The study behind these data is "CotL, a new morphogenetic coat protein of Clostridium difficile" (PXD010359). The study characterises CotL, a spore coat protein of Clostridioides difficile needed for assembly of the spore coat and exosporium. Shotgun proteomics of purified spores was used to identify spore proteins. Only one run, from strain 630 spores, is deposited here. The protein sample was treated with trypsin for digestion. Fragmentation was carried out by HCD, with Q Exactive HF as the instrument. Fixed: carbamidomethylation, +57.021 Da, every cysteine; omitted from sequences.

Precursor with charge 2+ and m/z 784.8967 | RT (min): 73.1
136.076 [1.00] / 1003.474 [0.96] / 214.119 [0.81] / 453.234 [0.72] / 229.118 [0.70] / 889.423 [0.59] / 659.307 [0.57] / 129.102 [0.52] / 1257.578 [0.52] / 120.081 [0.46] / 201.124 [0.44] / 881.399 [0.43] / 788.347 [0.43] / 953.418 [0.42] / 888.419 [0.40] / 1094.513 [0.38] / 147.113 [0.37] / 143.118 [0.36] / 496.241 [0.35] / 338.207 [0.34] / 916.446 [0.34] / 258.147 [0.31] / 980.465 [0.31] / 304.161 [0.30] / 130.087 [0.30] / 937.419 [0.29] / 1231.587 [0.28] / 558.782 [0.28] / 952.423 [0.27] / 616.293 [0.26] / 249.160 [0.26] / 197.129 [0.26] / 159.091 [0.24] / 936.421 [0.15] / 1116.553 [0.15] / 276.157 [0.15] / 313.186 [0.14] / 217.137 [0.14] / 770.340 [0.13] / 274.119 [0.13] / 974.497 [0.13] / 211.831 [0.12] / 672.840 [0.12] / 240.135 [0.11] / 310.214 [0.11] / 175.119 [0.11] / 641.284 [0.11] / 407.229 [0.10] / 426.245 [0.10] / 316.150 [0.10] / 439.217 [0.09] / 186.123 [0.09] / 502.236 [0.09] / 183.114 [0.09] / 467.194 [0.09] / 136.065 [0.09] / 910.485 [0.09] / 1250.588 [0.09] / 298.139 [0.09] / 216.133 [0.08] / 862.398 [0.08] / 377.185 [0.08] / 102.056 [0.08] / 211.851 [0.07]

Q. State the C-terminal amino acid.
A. Lysine (K).

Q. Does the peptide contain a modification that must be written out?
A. Yes. To report: cyclisation to pyroglutamate on the N-terminus.

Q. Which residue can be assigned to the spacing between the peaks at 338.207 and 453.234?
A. Observed 115.027, residue mass 115.027, matched to aspartate (D).

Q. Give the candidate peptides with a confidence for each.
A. (pyro)-QIIDLSKEYGYEK
Confidence: secure

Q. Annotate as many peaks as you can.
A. 136.076 (immonium Y), 1003.474 (y8), 453.234 (b4), 229.118 (internal-ID), 659.307 (y5), 129.102 (y1-H2O), 201.124 (internal-LS), 788.347 (y6), 147.113 (y1), 496.241 (y4), 338.207 (b3), 916.446 (y7), 258.147 (y2-H2O), 130.087 (y1-NH3), 1231.587 (y10), 558.782 (y9++), 616.293 (y10++), 197.129 (a2), 1116.553 (y9), 276.157 (y2), 770.340 (y6-H2O), 672.840 (y11++), 310.214 (a3), 641.284 (y5-H2O), 316.150 (internal-DLS), 439.217 (y3), 502.236 (y8++), 183.114 (internal-LS-H2O), 910.485 (b8), 298.139 (internal-DLS-H2O), 216.133 (internal-SK), 102.056 (immonium E)
Probable co-eluting peptide: VNVYNVESFVDER [z=2] - 175.119 (y1), 214.119 (b2), 304.161 (y2), 313.186 (b3), 881.399 (y7), 980.465 (y8), 1094.513 (y9), 1257.578 (y10)